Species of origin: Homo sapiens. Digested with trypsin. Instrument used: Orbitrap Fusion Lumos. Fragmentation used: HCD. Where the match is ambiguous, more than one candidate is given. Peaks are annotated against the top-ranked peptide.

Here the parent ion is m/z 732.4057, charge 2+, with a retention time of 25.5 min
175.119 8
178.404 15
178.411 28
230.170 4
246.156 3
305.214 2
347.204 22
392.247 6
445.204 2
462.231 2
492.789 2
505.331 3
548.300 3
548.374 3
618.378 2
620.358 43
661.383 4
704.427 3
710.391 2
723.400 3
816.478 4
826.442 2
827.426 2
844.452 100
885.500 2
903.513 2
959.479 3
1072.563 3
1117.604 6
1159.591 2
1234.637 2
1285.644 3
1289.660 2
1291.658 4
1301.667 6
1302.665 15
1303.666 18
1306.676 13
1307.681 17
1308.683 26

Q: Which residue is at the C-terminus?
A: Arginine (R)

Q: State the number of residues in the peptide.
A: Residues: 11.

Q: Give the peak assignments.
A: y1 at 175.119, y2 at 246.156, cleaved tag at 305.214, y3 at 347.204, b1 at 392.247, y4-NH3 at 445.204, y4 at 462.231, b2 at 505.331, b3 at 620.358, precursor-H2O^2+ at 723.400, b5 at 816.478, y8-H2O at 826.442, y8-NH3 at 827.426, y8 at 844.452, b6-H2O at 885.500, b6 at 903.513, y9 at 959.479, y10 at 1072.563, b8 at 1117.604

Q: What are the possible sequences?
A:
#1 [+304.2071]-SLDPVSVDTAR (confident, 99%)

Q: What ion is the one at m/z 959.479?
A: m/z 959.479 represents y9, namely the last 9 residues (DPVSVDTAR), charge 1+.

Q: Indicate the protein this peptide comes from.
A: FH1/FH2 domain-containing protein 1 (FHOD1, Q9Y613), residues 656 to 666.